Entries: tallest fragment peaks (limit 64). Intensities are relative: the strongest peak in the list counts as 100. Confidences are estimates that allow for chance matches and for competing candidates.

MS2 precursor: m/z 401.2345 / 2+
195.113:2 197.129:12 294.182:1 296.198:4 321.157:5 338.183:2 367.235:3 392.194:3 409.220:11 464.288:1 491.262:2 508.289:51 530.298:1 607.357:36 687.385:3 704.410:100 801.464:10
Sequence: PPVVAYR
Confidence in the match: 99%
Mods: none; Chemical formula: C38H60N10O9; Monoisotopic mass: 800.4545 Da; Precursor mass error: -0.0 ppm; Intensity explained: 100%; Bonds covered: 5 of 6; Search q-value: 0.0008; From protein: Elongation factor 2 (EFT1, P32324); Protein's organism: Saccharomyces cerevisiae; Specificity: one end was not made by the enzyme; Order not fixed by the main ion series: Y6-R7
What each peak is:
| m/z | ion |
|---|---|
| 338.183 | y2 |
| 409.220 | y3 |
| 508.289 | y4 |
| 607.357 | y5 |
| 704.410 | y6 |
| 195.113 | b2 |
| 294.182 | b3 |
| 464.288 | b5 |
| 321.157 | y2-NH3 |
| 392.194 | y3-NH3 |
| 491.262 | y4-NH3 |
| 687.385 | y6-NH3 |
| 801.464 | precursor |
| 197.129 | int. PV |
| 296.198 | int. PVV |
| 367.235 | int. PVVA |
| 530.298 | int. PVVAY |

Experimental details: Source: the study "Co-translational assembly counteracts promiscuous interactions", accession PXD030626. The sample analysed here came from Saccharomyces cerevisiae. Experimental condition: material: affinity pull-down eluate. Digestion of the proteins employed trypsin. MS/MS acquired on Orbitrap Fusion Lumos. Note that fragments of known charge are reported as if singly charged.